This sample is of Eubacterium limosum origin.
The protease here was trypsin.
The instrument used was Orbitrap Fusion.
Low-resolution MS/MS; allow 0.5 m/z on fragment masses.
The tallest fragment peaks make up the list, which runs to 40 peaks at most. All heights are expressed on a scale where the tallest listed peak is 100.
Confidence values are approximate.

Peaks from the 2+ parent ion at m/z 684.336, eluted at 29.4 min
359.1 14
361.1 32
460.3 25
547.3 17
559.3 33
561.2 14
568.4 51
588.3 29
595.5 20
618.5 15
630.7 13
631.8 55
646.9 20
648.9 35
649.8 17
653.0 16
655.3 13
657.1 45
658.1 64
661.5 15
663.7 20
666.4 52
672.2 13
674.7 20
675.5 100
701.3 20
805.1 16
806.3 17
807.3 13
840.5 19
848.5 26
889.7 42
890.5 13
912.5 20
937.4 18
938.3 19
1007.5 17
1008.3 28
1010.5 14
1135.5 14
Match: MTTGEFLQVGER [confident]
Modified residues: none; Elemental formula: C58H94N16O20S; Theoretical neutral mass: 1366.6551 Da; Bond coverage: 6 of 11; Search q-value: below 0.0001; Order taken from the database: M1-T2, T3-E5, G10-R12
Peak identities:
361.1	y3
460.3	y4
568.4	y10++
588.3	y5
675.5	precursor-H2O++
701.3	y6
848.5	y7
1007.5	b9
1135.5	y10